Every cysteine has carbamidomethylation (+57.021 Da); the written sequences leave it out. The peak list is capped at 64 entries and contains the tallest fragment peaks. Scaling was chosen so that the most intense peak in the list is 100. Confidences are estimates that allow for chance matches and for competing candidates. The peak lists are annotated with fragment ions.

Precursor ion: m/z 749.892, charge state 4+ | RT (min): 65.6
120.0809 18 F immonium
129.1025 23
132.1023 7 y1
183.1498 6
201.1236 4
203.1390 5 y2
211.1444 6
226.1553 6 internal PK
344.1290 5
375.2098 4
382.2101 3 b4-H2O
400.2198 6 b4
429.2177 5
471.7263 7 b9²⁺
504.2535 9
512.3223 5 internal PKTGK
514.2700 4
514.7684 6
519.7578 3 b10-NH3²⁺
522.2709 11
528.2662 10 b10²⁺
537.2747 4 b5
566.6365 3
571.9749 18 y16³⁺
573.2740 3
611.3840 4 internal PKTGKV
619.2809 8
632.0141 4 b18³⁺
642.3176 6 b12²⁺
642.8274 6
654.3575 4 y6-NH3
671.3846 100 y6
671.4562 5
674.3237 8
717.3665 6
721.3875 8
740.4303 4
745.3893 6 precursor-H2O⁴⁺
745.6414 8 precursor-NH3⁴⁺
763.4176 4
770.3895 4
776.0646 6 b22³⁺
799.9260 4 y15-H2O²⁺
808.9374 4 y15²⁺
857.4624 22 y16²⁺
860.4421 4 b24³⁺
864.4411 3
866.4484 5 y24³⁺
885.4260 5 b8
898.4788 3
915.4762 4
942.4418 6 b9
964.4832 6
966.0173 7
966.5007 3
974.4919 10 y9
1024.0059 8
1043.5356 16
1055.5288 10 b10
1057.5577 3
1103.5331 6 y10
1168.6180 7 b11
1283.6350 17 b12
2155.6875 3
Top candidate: DGKVHSNFGLIDPKTGKVESTDPRTNAL (prob. 0.99)
Modifications: none
Chemical formula: C129H210N38O44
Calculated mass: 2995.5363 Da
Share of listed intensity explained: 62%
Cleavages seen: 14 of 27
Species: Trichoplusia ni

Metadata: Organism: Trichoplusia ni. Experimental condition: strain: High Five cells; material: purified recombinant human UBR4/KCMF1/CALM1 complex with copurified insect proteins; extract: HisTrap affinity and size-exclusion purification. Digestion protease: Asp-N. For these measurements the instrument was Orbitrap Exploris 480 and fragmentation was done by HCD.